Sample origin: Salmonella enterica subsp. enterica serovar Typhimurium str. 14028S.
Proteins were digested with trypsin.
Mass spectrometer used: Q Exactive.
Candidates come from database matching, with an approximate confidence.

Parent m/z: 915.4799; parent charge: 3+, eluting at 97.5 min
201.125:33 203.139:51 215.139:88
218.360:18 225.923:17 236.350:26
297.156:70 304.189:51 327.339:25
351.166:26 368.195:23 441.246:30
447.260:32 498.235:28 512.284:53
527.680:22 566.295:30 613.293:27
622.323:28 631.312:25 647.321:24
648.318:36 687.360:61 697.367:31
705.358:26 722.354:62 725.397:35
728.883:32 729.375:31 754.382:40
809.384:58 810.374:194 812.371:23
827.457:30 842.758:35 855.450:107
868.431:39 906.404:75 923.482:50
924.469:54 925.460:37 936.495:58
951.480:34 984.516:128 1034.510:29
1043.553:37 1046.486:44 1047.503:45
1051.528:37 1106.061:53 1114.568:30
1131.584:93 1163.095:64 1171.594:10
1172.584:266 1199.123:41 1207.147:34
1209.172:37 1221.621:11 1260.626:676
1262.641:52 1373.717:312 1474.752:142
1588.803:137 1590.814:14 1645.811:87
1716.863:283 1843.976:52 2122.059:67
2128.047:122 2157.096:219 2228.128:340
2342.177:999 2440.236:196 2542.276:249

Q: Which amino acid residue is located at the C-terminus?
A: Residue: leucine or isoleucine (L/I).

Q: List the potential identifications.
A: TLAEGQRVEFEITNGAKGPSAANVTAL (99%)

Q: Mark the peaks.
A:
m/z 201.125: internal VT
m/z 203.139: y2
m/z 215.139: b2
m/z 304.189: y3
m/z 566.295: b10^2
m/z 687.360: b12^2
m/z 728.883: b13-H2O^2
m/z 729.375: y8-NH3
m/z 936.495: y19-H2O^2
m/z 951.480: b18^2
m/z 984.516: b9
m/z 1106.061: b22-NH3^2
m/z 1114.568: b22^2
m/z 1131.584: b10
m/z 1163.095: b23-NH3^2
m/z 1171.594: b23^2
m/z 1221.621: y24-NH3^2
m/z 1260.626: b11
m/z 1262.641: b25-H2O^2
m/z 1373.717: b12
m/z 1474.752: b13
m/z 1588.803: b14
m/z 1645.811: b15
m/z 1716.863: b16
m/z 2157.096: b21
m/z 2228.128: b22
m/z 2342.177: b23
m/z 2542.276: b25

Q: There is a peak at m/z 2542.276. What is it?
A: Ion b25 is the peak at m/z 2542.276: the first 25 residues (TLAEGQRVEFEITNGAKGPSAANVT), charge 1+.

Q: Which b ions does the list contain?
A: b2, b9, b10, b11, b12, b13, b14, b15, b16, b18, b21, b22, b23 and b25.